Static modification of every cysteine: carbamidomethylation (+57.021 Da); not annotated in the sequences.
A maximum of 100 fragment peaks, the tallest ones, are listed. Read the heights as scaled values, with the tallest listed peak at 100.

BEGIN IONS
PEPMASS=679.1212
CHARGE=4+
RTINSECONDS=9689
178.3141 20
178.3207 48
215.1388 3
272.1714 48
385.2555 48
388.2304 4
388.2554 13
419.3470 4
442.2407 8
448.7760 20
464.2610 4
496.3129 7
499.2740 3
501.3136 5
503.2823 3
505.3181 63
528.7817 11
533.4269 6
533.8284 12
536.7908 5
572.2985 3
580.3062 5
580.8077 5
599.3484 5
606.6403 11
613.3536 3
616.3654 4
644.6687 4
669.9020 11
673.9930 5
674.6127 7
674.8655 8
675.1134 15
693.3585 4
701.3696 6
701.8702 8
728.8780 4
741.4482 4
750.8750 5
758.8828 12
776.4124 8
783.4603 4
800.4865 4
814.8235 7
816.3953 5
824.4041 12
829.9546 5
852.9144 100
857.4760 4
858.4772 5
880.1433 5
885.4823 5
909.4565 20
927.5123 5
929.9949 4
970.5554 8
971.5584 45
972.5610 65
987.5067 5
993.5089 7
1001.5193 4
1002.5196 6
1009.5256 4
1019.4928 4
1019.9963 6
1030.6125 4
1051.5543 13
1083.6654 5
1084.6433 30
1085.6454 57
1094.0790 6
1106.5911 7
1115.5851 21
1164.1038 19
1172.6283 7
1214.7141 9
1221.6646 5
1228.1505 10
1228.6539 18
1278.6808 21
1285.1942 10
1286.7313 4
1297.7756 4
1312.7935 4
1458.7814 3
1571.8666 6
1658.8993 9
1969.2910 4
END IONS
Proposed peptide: ELKDIIAILGMDELSEADKQLVNR
Certainty: high
Other contenders: none in contention
Mass error: +7.0 ppm | Backbone bonds with an ion: 22 of 23 | Observed mass: 2712.456 Da | Order taken from the database: E1-L2
Peak annotations: a2 (215.1388), y3 (388.2304), c3 (388.2554), b8²⁺ (448.7760), z8²⁺ (464.2610), b9-H2O²⁺ (496.3129), y4 (501.3136), c4 (503.2823), b9²⁺ (505.3181), z9²⁺ (528.7817), b10²⁺ (533.8284), y9²⁺ (536.7908), z10²⁺ (572.2985), y10²⁺ (580.3062), y10²⁺ M+1 (580.8077), y16³⁺ (606.6403), z5 (613.3536), c5 (616.3654), parent-H2O⁴⁺ (674.6127), parent-NH3⁴⁺ (674.8655), parent-NH3⁴⁺ M+1 (675.1134), z12²⁺ (693.3585), y12²⁺ (701.3696), y12²⁺ M+1 (701.8702), z6 (741.4482), z13²⁺ (750.8750), y13²⁺ (758.8828), z21³⁺ (776.4124), b7 (783.4603), c7 (800.4865), z14²⁺ (816.3953), y14²⁺ (824.4041), c15²⁺ (829.9546), y15²⁺ (852.9144), y16²⁺ (909.4565), z8 (927.5123), c17²⁺ (929.9949), c18²⁺ (987.5067), z18²⁺ (993.5089), y18²⁺ (1001.5193), c19²⁺ (1051.5543), z20²⁺ (1106.5911), c20²⁺ (1115.5851), z21²⁺ (1164.1038), c11 (1214.7141), c22²⁺ (1221.6646), z22²⁺ (1228.1505), z22²⁺ M+1 (1228.6539), c23²⁺ (1278.6808), c13 (1458.7814), c14 (1571.8666), c15 (1658.8993)

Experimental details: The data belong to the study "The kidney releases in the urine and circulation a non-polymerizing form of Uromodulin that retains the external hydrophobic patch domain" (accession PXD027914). Protein digestion was performed with trypsin. Which fragmentation method? EThcD.